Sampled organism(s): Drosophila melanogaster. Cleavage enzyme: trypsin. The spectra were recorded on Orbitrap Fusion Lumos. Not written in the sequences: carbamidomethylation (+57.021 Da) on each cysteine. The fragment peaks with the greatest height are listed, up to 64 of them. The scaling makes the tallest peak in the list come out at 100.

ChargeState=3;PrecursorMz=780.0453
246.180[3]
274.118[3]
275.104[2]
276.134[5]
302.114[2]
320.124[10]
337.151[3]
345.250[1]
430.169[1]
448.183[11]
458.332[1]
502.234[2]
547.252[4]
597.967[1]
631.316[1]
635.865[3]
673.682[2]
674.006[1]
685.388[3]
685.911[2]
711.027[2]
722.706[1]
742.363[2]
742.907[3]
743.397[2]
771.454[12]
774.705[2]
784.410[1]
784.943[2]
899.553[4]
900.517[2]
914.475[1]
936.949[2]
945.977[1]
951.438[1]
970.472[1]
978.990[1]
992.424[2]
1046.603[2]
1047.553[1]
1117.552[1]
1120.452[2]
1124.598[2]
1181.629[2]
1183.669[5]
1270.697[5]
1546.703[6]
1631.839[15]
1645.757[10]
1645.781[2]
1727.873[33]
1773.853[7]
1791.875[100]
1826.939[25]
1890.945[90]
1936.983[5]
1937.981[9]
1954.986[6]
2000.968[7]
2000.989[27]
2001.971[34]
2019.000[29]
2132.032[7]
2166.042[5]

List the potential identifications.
{"DGFQVCM[+15.9949]DVSHFKPSELVVK": "secure, 99%"}

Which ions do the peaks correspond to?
{"y2": 246.18, "internal FQ": 276.13, "b3-H2O": 302.11, "b3": 320.12, "y3": 345.25, "b4-H2O": 430.17, "b4": 448.18, "y4": 458.33, "b5": 547.25, "y11(2+)": 635.87, "y12(2+)": 685.39, "y13(2+)": 742.91, "y7": 771.45, "y8": 899.55, "y16(2+)": 945.98, "y10": 1183.67, "y11": 1270.70, "y14": 1631.84, "y15-CH4SO": 1727.87, "y15-H2O": 1773.85, "y15": 1791.88, "y16-CH4SO": 1826.94, "y16": 1890.95, "y17-H2O": 2000.99, "y17-NH3": 2001.97, "y17": 2019.00, "y18": 2166.04}

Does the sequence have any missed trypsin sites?
No missed cleavages.